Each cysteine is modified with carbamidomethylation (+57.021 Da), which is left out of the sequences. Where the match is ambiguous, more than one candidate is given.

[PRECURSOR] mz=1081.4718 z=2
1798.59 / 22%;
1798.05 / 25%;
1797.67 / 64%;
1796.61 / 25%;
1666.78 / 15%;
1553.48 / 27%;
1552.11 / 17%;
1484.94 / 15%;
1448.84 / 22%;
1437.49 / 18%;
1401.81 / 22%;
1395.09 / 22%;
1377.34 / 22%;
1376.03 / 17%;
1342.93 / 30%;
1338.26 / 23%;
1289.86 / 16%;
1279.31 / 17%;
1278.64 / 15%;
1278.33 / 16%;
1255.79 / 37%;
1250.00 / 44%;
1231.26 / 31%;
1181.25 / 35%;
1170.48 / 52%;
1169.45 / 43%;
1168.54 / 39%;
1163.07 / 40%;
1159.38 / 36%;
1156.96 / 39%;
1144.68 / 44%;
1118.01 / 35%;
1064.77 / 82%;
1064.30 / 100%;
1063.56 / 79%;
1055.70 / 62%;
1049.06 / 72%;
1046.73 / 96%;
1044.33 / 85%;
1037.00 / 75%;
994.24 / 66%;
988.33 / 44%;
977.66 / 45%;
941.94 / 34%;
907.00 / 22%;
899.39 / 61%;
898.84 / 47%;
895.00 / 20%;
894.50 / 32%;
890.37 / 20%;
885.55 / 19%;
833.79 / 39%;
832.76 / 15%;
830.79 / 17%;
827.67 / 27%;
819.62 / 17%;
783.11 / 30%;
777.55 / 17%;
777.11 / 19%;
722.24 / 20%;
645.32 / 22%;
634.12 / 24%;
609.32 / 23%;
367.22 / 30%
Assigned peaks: y4 at 367.22, y6 +LE at 609.32, y7 +L at 722.24, y8 +Y at 885.55, y11 +PAD at 1168.54, b9 at 994.24, b14 at 1553.48, b15 +L at 1666.78
Interpretation: LMFGDDNSNPADYLLEFGSG (90%)
Chemical formula: C95H136N22O34S
Monoisotopic mass: 2160.9310 Da
Share of listed intensity explained: 10%
Cleavages seen: 6 of 19
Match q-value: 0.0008
Species: Saccharomyces cerevisiae
Measured neutral mass: 2160.929 Da
Order not fixed by the main ion series: L1-N9, P10-D12, F17-G20

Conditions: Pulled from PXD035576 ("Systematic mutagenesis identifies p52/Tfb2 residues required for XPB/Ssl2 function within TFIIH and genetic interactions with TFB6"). Sample origin: Saccharomyces cerevisiae. The proteins had been digested by trypsin. Mass spectrometer: Orbitrap Eclipse. MS2 resolution: low (0.5 m/z tolerance).